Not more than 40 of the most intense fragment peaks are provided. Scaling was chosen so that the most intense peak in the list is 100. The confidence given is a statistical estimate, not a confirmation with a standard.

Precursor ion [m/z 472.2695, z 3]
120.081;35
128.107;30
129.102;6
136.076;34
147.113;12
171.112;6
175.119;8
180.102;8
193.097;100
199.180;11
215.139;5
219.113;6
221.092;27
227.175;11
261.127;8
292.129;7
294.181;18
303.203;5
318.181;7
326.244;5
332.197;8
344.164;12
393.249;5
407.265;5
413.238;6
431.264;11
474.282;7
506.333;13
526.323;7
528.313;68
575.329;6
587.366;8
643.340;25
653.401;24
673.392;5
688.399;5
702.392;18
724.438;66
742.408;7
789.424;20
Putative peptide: LLVAEFVDPQGVK
Confidence: firm
Alternative assignments: none in contention
PTMs: none
Theoretical neutral mass: 1413.7868 Da
Bond coverage: 9 of 12
Measured neutral mass: 1413.787 Da
Residues the ladder does not order: A4-E5, G11-V12
Interpreted peaks: y1 (147.11) | y3 (303.20) | y4 (431.26) | y5 (528.31) | y6 (643.34) | y7 (742.41) | b2 (227.18) | b3 (326.24) | b5 (526.32) | b6 (673.39) | y1-H2O (129.10) | a2 (199.18) | LVAE internal (413.24) | imm. F (120.08)

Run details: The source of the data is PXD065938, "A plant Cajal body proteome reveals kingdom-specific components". Source species: Nicotiana benthamiana. Recorded for this sample: material: leaf nuclear fractions and isolated Cajal bodies; extract: fluorescence-activated sorted nuclei and particles, crosslink reversed; method: label-free, Orbitrap Exploris 480, top20 HCD; pooled peak list. The protease used was trypsin. Charge deconvolution was applied to those fragments whose charge was readable.